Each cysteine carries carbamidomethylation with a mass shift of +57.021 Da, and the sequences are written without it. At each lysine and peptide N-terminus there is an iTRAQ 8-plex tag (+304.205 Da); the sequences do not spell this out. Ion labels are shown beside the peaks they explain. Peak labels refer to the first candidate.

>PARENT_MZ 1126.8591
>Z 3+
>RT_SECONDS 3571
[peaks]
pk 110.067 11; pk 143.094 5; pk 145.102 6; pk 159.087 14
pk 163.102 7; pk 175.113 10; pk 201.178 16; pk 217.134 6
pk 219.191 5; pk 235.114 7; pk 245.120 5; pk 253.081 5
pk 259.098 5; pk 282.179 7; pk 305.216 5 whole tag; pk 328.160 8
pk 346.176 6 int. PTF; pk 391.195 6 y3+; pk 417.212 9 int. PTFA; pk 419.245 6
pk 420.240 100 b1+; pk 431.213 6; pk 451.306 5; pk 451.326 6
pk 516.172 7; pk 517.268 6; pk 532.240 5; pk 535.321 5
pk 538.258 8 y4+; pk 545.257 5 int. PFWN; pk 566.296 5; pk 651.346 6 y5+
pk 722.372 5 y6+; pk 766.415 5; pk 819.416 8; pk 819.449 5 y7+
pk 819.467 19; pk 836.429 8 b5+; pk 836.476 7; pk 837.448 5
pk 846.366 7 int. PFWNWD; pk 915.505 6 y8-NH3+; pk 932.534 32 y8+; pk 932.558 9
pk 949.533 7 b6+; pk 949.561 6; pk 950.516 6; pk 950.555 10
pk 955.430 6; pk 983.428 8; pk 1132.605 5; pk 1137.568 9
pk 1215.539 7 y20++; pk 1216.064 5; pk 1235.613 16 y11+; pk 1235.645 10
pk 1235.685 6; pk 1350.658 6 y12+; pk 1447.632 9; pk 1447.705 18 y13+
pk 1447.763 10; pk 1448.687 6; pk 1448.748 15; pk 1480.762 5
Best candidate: DPTFALPFWNWDHPDGMDIPAIFTDR
Confidence: highly likely, 90%
Alternative assignments: none close
Molecular formula: C151[13C]7H220N37[15N]O43S | Monoisotopic mass: 3377.6122 Da | Error: -16.8 ppm | Share of listed intensity explained: 44% | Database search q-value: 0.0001 | Source protein: Tyrosinase copper-binding domain-containing protein (Ahy_B03g063277, A0A444ZWV1) | Taxon: Arachis hypogaea | Precursor neutral mass: 3377.555 Da | Order taken from the database: P2-A5, P7-H13, G16-D18, T24-R26

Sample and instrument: Species of origin: Arachis hypogaea. Sample conditions: run type: fraction series; material: shell; extract: high-pH reversed-phase peptide fraction; itraq channels: mixed treatment conditions. For digestion, trypsin was used. Tandem mass spectra were obtained on TripleTOF 5600.